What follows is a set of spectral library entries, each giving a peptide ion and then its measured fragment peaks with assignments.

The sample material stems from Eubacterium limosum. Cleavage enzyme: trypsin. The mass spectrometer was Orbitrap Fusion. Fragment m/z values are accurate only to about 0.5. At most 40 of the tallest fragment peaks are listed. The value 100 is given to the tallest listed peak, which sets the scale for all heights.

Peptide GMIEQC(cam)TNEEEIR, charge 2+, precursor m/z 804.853
productMz:417.28; rel_int:23; ann:y3
productMz:431.23; rel_int:16; ann:b4
productMz:546.33; rel_int:44; ann:y4
productMz:559.22; rel_int:21; ann:b5
productMz:625.48; rel_int:17
productMz:654.50; rel_int:22; ann:y10++
productMz:674.24; rel_int:16
productMz:675.36; rel_int:30; ann:y5
productMz:682.63; rel_int:58
productMz:704.39; rel_int:44
productMz:711.02; rel_int:58; ann:y11++
productMz:719.41; rel_int:19; ann:b6
productMz:738.22; rel_int:31
productMz:747.15; rel_int:67
productMz:750.55; rel_int:34
productMz:752.05; rel_int:25
productMz:786.70; rel_int:25
productMz:787.41; rel_int:28
productMz:788.04; rel_int:16
productMz:789.44; rel_int:38; ann:y6
productMz:795.79; rel_int:100; ann:precursor-H2O++
productMz:796.60; rel_int:84
productMz:817.50; rel_int:57
productMz:818.48; rel_int:26
productMz:890.49; rel_int:49; ann:y7
productMz:891.45; rel_int:16; ann:y7 13C
productMz:916.56; rel_int:43
productMz:917.52; rel_int:24
productMz:1050.50; rel_int:81; ann:y8
productMz:1051.45; rel_int:30; ann:y8 13C
productMz:1063.63; rel_int:72; ann:b9
productMz:1064.62; rel_int:43; ann:b9 13C
productMz:1178.61; rel_int:62; ann:y9
productMz:1179.54; rel_int:21; ann:y9 13C
productMz:1192.60; rel_int:30; ann:b10
productMz:1307.65; rel_int:34; ann:y10
productMz:1308.72; rel_int:15; ann:y10 13C
productMz:1321.53; rel_int:18; ann:b11
productMz:1434.66; rel_int:38; ann:b12
productMz:1435.64; rel_int:18; ann:b12 13C
Probability correct: 99%

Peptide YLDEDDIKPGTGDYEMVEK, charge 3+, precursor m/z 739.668
productMz:249.17; rel_int:10; ann:a2
productMz:277.16; rel_int:6; ann:b2
productMz:392.21; rel_int:3; ann:b3
productMz:613.55; rel_int:13; ann:y11++
productMz:614.36; rel_int:3
productMz:636.26; rel_int:2; ann:b5
productMz:677.63; rel_int:15; ann:y12++
productMz:678.52; rel_int:3
productMz:687.57; rel_int:2
productMz:705.04; rel_int:5
productMz:713.66; rel_int:3
productMz:723.00; rel_int:4
productMz:727.95; rel_int:2
productMz:728.85; rel_int:4
productMz:731.08; rel_int:4
productMz:733.95; rel_int:5
productMz:751.46; rel_int:2; ann:b6
productMz:777.45; rel_int:4
productMz:791.68; rel_int:9; ann:y14++
productMz:792.54; rel_int:3
productMz:847.52; rel_int:2
productMz:849.13; rel_int:16; ann:y15++
productMz:849.99; rel_int:7
productMz:864.39; rel_int:5; ann:b7
productMz:905.06; rel_int:2
productMz:913.76; rel_int:14
productMz:914.64; rel_int:5
productMz:962.24; rel_int:7
productMz:963.17; rel_int:4
productMz:971.25; rel_int:100; ann:y17++
productMz:972.11; rel_int:54
productMz:973.08; rel_int:6
productMz:980.64; rel_int:3
productMz:981.63; rel_int:2
productMz:992.53; rel_int:2; ann:b8
productMz:1027.81; rel_int:4
productMz:1028.64; rel_int:3
productMz:1225.62; rel_int:4; ann:y11
productMz:1226.63; rel_int:4; ann:y11 13C
productMz:1227.63; rel_int:2
Probability correct: 99%